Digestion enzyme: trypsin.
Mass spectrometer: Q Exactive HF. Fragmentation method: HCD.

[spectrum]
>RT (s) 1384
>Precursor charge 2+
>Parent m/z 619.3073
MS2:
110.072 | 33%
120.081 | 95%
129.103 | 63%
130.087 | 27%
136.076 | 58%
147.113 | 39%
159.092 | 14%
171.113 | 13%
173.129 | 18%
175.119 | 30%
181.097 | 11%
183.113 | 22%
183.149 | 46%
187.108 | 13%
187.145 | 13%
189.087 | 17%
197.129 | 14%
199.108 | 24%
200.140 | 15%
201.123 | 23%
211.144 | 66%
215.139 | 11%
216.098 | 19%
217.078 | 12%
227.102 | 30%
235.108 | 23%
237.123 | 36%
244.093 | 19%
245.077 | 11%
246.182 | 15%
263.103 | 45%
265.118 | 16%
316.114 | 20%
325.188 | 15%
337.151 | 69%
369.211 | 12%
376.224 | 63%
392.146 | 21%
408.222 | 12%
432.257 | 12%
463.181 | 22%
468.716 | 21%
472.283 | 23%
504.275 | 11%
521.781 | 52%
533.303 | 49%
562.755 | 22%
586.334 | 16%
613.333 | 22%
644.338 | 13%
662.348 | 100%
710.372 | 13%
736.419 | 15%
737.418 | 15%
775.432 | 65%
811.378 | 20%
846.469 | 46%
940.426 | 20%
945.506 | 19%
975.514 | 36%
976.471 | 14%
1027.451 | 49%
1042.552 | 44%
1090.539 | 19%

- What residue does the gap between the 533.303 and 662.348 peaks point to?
  Here the gap is 129.045, a match for glutamate (E) with its residue mass of 129.043.

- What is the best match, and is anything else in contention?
  FDEAIETAVSR - almost certain

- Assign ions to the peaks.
  662.348 y6, 120.081 imm F, 775.432 y7, 533.303 y5, 846.469 y8, 263.103 b2, 975.514 y9, 175.119 y1, 235.108 a2, 463.181 b4, 392.146 b3, 316.114 internal-DEA, 1090.539 y10, 976.471 b9, 644.338 y6-H2O, 432.257 y4